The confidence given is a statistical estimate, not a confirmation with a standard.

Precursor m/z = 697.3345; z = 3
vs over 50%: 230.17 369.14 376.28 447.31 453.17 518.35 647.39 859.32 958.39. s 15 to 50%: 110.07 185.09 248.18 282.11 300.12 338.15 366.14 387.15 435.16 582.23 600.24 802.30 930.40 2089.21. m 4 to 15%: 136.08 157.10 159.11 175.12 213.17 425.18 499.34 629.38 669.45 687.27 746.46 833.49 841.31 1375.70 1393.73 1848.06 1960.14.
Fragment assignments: [(376.28, "y1 +K[TMT6plex]"), (447.31, "y2 +A"), (518.35, "y3 +A"), (647.39, "y4 +E"), (746.46, "y5 +V"), (833.49, "y6 +S"), (366.14, "b3 +[Acetyl]-ADH"), (453.17, "b4 +S"), (600.24, "b5 +F"), (687.27, "b6 +S"), (802.30, "b7 +D"), (859.32, "b8 +G"), (958.39, "b9 +V"), (629.38, "y4-H2O"), (435.16, "b4-H2O"), (582.23, "b5-H2O"), (841.31, "b8-H2O"), (338.15, "a3"), (425.18, "a4"), (930.40, "a9"), (157.10, "internal-GV"), (185.09, "internal-PS"), (282.11, "internal-PSD-H2O"), (300.12, "internal-PSD"), (387.15, "internal-PSDS"), (110.07, "immonium H"), (230.17, "whole tag")]
Call: [Acetyl]-ADHSFSDGVPSDSVEAAK[TMT6plex]
Certainty: 0.99
Modifications: acetylation on the N-terminus and a TMT 6/10/11-plex tag on K18; Precursor mass error: +0.7 ppm; Explained intensity: 83%; Backbone bonds with an ion: 13 of 17; From protein: Nucleosome assembly protein 1-like 4 (NAP1L4, Q99733); Position in protein: 2-19

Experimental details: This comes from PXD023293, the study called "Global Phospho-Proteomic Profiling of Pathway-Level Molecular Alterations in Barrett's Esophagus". In terms of species, the sample is from Homo sapiens. The sample: material: esophageal biopsy; multiplexed: Barrett's esophagus, paired adjacent normal and non-Barrett's control biopsies. Digest: trypsin. These spectra were measured on Q Exactive HF-X. The peak lists were processed by MaxQuant, which moves fragments of known charge to their 1+ m/z.